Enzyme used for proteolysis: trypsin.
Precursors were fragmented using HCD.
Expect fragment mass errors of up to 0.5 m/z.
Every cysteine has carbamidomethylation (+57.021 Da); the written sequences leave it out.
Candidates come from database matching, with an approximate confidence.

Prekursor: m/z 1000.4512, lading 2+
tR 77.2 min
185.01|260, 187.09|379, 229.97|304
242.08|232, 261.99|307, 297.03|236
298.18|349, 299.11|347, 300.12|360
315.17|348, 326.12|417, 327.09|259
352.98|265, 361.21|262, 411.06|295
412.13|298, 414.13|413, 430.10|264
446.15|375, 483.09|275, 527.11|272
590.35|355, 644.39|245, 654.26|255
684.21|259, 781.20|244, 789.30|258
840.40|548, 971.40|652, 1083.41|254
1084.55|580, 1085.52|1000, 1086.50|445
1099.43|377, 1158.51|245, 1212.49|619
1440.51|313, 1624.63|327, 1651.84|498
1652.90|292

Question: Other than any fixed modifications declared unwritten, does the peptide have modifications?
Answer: No.

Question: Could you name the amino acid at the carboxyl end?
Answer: Lysine (K).

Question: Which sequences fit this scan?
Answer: TCNPSDILQMCSFLEGK
Probability correct: 99%

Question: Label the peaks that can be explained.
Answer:
446.15,y4
840.40,y7
971.40,y8
1099.43,y9
1212.49,y10
1440.51,y12
1624.63,y14
261.99,b2
654.26,y11-H2O(2+)

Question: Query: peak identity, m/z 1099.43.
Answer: The peak at m/z 1099.43 belongs to y9, i.e. the last 9 residues (QMCSFLEGK), charge 1+.